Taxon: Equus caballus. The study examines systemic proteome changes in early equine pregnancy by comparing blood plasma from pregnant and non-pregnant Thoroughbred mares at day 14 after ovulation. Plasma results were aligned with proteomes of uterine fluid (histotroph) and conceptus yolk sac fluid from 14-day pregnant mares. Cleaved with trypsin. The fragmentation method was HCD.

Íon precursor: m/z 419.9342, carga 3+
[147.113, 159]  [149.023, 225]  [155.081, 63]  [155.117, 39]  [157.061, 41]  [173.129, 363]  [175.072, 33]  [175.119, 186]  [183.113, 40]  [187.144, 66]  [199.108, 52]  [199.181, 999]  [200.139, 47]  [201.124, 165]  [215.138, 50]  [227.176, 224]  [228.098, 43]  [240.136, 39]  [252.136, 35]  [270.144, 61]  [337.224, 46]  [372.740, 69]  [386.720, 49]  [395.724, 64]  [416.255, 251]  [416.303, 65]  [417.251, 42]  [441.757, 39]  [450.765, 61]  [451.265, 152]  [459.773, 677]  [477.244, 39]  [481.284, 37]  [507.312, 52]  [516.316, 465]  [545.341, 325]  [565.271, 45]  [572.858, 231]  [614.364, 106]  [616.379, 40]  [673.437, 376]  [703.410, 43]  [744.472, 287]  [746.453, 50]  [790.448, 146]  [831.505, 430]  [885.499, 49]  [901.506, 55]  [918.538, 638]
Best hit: ILLSSAKERLK, confident, 99%
Mods: none
Elemental formula: C56H104N16O16
Backbone bonds with an ion: 9 of 10
Taxon: Equus caballus
Neutral mass: 1256.781 Da
Residues the ladder does not order: R9-L10
Peak assignments:
ion	m/z
y(1) +K	147.113
y(3) +RL	416.303
y(4) +E	545.341
y(5) +K	673.437
y(5)++	337.224
y(6) +A	744.472
y(6)++	372.740
y(7) +S	831.505
y(7)++	416.255
y(8) +S	918.538
y(8)++	459.773
y(9)++ +L	516.316
y(10)++ +L	572.858
b(2) +IL	227.176
y(3)-NH3++	200.139
y(8)-NH3	901.506
y(8)-H2O++	450.765
y(9)-H2O++	507.312
a(2)	199.181
int. SS-H2O	157.061
int. LS-CO	173.129
int. SS	175.072
int. LS-H2O	183.113
int. LS	201.124